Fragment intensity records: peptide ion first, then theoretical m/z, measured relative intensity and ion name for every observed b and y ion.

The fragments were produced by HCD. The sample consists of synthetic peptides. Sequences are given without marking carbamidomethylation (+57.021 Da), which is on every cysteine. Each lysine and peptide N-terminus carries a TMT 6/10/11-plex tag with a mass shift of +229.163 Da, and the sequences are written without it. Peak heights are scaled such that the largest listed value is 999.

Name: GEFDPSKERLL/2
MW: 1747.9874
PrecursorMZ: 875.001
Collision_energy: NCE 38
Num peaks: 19
287.19 60 b1
401.29 80 y3
416.23 160 b2
530.33 20 y4
536.34 619 y7^2+
563.30 70 b3
610.34 20 b7^2+
667.39 10 y9^2+
674.86 30 b8^2+
678.33 999 b4
731.91 60 y10^2+
752.91 70 b9^2+
809.45 30 b10^2+
887.59 10 y5
974.62 10 y6
1071.67 789 y7
1186.70 10 y8
1333.77 30 y9
1348.71 10 b8

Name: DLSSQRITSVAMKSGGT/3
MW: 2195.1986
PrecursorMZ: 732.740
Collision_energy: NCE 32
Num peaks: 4
345.20 500 b1
458.76 999 b6^2+
880.48 500 y7
926.51 500 y16^2+

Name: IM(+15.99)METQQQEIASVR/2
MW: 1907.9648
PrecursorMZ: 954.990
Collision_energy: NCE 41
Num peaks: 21
175.12 999 y1
274.19 170 y2
343.25 829 b1
361.22 170 y3
432.26 270 y4
490.29 170 b2
545.34 490 y5
621.33 80 b3
674.38 120 y6
750.37 170 b4
802.44 120 y7
851.42 90 b5
930.50 110 y8
979.48 80 b6
1058.56 190 y9
1107.54 30 b7
1159.61 240 y10
1288.65 100 y11
1364.64 10 b9
1419.69 110 y12
1477.72 20 b10

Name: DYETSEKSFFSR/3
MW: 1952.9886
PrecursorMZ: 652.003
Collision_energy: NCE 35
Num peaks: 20
175.12 999 y1
262.15 90 y2
345.20 959 b1
409.22 60 y3
500.79 230 y6^2+
508.26 220 b2
556.29 80 y4
565.31 150 y7^2+
608.83 150 y8^2+
637.30 340 b3
656.35 260 b7^2+
659.35 350 y9^2+
699.86 430 b8^2+
738.35 110 b4
773.40 410 b9^2+
805.41 509 y11^2+
846.93 170 b10^2+
890.45 519 b11^2+
954.43 100 b6
1129.62 120 y7

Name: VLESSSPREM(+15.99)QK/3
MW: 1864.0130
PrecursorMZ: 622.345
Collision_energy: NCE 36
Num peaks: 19
329.24 999 b1
376.28 552 y1
442.32 421 b2
468.76 26 y5^2+
504.33 421 y2
517.29 105 y6^2+
543.31 237 b8^2+
571.37 657 b3
604.32 53 y8^2+
607.83 105 b9^2+
647.83 210 y9^2+
651.37 105 y3
658.40 263 b4
681.35 131 b10^2+
712.36 105 y10^2+
745.43 394 b5
768.90 289 y11^2+
780.41 210 y4
832.46 657 b6

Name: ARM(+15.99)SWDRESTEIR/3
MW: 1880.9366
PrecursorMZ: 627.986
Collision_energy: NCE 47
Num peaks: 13
175.12 999 y1
229.16 110 b2^2+
288.20 989 y2
301.21 180 b1
417.25 60 y3
445.74 200 y7^2+
457.31 50 b2
503.25 20 y8^2+
518.29 70 y4
596.29 130 y9^2+
605.33 220 y5
639.81 30 y10^2+
734.37 200 y6

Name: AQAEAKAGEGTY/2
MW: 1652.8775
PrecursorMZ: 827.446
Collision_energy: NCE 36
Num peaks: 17
182.08 50 y1
301.21 659 b1
429.27 699 b2
500.30 340 b3
529.32 569 b6^2+
564.84 310 b7^2+
593.35 240 b8^2+
629.35 999 b4
657.87 909 b9^2+
686.39 500 b10^2+
700.38 539 b5
736.91 420 b11^2+
954.51 390 y7
1025.55 519 y8
1154.59 300 y9
1225.63 370 y10
1353.68 370 y11

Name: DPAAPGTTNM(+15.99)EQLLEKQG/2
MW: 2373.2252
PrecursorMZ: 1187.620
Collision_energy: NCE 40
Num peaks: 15
345.20 999 b1
442.25 160 b2
513.29 549 b3
561.36 250 y3
584.32 440 b4
681.38 20 b5
690.40 150 y4
738.40 20 b6
803.48 100 y5
839.45 20 b7
916.57 60 y6
940.49 10 b8
1044.63 30 y7
1054.54 20 b9
1173.67 30 y8

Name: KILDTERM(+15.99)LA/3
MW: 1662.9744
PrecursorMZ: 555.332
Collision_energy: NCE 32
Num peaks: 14
203.14 70 y2
294.22 200 b1^2+
350.17 20 y3
350.76 230 b2^2+
407.30 200 b3^2+
464.82 999 b4^2+
515.34 140 b5^2+
579.86 300 b6^2+
587.43 20 b1
657.91 30 b7^2+
736.37 120 y6
851.39 40 y7
964.48 20 y8
1077.56 20 y9